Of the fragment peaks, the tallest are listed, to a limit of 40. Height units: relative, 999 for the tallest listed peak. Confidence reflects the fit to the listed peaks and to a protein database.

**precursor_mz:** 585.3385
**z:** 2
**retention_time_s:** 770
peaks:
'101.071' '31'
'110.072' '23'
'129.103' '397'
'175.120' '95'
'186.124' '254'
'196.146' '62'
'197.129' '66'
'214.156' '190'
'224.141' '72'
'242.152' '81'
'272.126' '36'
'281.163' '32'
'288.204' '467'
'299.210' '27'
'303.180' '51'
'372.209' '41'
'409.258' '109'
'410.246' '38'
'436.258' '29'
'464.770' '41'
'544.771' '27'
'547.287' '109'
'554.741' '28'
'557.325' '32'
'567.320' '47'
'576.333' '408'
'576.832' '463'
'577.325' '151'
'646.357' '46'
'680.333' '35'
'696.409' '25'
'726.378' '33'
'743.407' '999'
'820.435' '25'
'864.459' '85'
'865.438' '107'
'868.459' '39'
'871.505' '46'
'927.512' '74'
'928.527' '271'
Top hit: QLGKPVGSDLR
Confidence in the match: 0.99
Formula: C50H88N16O16
Calculated mass: 1168.6564 Da
Precursor mass error: +5.1 ppm
Backbone bonds with an ion: 7 of 10
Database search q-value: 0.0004
Neutral mass: 1168.662 Da
Residues whose order the peaks leave open: Q1-L2, G7-D9
Interpreted peaks: 175.12 = y1, 288.20 = y2, 547.29 = y5, 646.36 = y6, 743.41 = y7, 372.21 = y7++, 871.51 = y8, 436.26 = y8++, 928.53 = y9, 464.77 = y9++, 242.15 = b2, 726.38 = y7-NH3, 224.14 = b2-H2O, 281.16 = b3-H2O, 409.26 = b4-H2O, 410.25 = b4-NH3, 864.46 = b9-H2O, 101.07 = a1, 214.16 = a2, 576.33 = prec-H2O++, 576.83 = prec-NH3++, 186.12 = internal GK, 197.13 = internal PV, 299.21 = internal LGK

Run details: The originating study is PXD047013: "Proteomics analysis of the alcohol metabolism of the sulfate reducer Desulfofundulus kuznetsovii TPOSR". This one is from Desulfofundulus sp. TPOSR. The digest was prepared with trypsin. These are HCD spectra acquired on Orbitrap Exploris 480.